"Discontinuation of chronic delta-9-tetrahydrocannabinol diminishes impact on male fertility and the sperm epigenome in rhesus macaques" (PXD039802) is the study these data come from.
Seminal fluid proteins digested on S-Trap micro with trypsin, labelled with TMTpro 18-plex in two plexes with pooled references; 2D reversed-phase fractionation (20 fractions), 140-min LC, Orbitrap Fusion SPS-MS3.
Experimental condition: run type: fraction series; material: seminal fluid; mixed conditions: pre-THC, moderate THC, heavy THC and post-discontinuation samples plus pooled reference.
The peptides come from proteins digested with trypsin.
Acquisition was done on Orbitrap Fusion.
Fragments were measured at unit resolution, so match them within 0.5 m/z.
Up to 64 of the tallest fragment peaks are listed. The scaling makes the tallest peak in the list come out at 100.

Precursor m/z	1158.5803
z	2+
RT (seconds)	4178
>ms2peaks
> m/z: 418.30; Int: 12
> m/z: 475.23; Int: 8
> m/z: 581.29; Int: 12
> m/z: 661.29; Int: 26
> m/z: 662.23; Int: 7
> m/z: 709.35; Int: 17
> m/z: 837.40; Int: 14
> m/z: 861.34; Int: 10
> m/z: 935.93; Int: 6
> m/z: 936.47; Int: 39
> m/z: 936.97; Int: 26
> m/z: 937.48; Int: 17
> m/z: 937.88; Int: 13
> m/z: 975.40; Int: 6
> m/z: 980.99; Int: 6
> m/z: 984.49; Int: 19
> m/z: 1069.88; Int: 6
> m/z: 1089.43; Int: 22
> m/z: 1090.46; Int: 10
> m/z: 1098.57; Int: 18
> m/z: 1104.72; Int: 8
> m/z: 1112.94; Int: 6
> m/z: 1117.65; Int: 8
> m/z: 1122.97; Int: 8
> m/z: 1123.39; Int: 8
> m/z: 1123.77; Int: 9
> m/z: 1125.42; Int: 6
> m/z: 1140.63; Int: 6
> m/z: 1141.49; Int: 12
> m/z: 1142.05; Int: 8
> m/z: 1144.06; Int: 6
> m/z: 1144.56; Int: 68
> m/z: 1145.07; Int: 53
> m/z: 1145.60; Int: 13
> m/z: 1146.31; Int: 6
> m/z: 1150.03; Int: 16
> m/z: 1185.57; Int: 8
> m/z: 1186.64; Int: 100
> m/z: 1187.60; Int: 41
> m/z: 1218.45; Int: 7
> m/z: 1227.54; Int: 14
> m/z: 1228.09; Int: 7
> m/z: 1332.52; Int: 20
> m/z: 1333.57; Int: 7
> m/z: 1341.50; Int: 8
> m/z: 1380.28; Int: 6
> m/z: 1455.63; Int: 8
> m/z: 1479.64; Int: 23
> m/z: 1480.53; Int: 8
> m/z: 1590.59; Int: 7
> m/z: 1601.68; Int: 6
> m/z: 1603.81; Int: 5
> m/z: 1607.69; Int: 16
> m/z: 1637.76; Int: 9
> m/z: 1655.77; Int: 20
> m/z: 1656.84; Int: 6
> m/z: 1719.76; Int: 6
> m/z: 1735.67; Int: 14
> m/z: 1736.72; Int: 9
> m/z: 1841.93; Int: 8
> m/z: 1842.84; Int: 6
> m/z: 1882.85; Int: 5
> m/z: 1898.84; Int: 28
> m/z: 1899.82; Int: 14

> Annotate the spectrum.
475.23 y4
661.29 y6
861.34 y8
975.40 y9
1089.43 y10
1218.45 y11
1332.52 y12
1479.64 y13
1607.69 y14
1735.67 y15
1898.84 y16
418.30 b1
581.29 b2
709.35 b3
837.40 b4
984.49 b5
1098.57 b6
1227.54 b7
1341.50 b8
1455.63 b9
1655.77 b11
1841.93 b13
1590.59 y14-NH3
1637.76 b11-H2O
662.23 y6 isotope
1090.46 y10 isotope
1333.57 y12 isotope
1480.53 y13 isotope
1656.84 b11 isotope
1736.72 y15 isotope
1842.84 b13 isotope
1899.82 y16 isotope

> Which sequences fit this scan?
(+304.21)-LYQQFNENNSIGETQAR - 99%

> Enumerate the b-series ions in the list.
b1, b2, b3, b4, b5, b6, b7, b8, b9, b11 and b13.

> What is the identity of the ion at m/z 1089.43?
m/z 1089.43 is labelled y10, which refers to the last 10 residues (NNSIGETQAR), charge 1+.